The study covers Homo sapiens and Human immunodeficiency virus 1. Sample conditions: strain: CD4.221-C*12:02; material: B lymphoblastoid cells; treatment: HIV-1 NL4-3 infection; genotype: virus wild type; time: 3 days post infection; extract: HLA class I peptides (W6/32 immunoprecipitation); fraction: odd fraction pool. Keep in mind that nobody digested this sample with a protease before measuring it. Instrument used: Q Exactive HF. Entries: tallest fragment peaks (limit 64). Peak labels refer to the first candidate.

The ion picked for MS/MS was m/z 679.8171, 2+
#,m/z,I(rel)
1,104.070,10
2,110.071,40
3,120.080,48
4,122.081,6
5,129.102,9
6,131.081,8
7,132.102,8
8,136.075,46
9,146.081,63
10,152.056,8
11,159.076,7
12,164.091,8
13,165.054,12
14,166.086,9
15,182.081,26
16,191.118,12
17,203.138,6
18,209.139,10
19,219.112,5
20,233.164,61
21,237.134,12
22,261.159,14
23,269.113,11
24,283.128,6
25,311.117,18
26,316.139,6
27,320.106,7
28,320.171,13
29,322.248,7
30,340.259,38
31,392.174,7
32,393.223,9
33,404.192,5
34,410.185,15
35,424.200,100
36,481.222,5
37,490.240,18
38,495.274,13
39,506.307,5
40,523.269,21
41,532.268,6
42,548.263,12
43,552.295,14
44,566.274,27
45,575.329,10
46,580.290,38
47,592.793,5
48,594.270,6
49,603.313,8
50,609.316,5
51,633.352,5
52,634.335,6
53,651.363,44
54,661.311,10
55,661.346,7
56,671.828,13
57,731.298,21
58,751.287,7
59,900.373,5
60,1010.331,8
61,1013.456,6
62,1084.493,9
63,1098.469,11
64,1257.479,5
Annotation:
233.164,a2
120.080,imm F
136.075,imm Y
110.071,imm H
182.081,y1
261.159,b2
269.113,y2
1098.469,y9
751.287,y6
Interpretation: FIYAIHDETSY
ID confidence: 0.90
Other possibilities: none
Modifications: none; Molecular formula: C64H87N13O20; Theoretical neutral mass: 1357.6190 Da; Precursor mass error: +0.5 ppm; Bond coverage: 4 of 10; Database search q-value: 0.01; Protein: Breast cancer type 2 susceptibility protein (BRCA2, P51587); Species: Homo sapiens; Order taken from the database: F1-I2, Y3-I5, H6-T9